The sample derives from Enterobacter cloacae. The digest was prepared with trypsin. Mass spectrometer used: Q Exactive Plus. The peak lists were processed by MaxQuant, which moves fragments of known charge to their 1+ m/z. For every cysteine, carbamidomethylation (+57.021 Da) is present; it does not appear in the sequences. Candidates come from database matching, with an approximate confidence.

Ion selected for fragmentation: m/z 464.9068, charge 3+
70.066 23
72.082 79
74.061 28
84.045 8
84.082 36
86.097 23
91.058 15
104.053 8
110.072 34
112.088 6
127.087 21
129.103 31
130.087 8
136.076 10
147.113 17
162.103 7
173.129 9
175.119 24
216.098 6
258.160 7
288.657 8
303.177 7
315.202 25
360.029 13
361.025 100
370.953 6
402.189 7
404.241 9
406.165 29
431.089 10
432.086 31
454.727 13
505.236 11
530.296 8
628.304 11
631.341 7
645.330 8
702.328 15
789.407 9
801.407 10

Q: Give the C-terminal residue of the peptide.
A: Lysine (K).

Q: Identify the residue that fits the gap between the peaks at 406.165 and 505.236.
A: A difference of 99.071 is observed; it matches valine (V), residue mass 99.068.

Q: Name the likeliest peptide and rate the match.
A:
1. MHHVVSATTNPAK (confidence 0.99)

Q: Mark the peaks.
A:
147.113 → y1+
74.061 → y1++
315.202 → y3+
530.296 → y5+
631.341 → y6+
789.407 → y8+
406.165 → b3+
505.236 → b4+
129.103 → y1-H2O+
130.087 → y1-NH3+
70.066 → imm. P
72.082 → imm. V
84.082 → imm. K-NH3
104.053 → imm. M
110.072 → imm. H

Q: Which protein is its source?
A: Inosine/xanthosine triphosphatase (TUM16652_22150, A0ABD0BW80), residues 1 to 13; the same sequence is also encoded elsewhere (other genes: 3).

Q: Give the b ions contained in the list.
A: b3 and b4.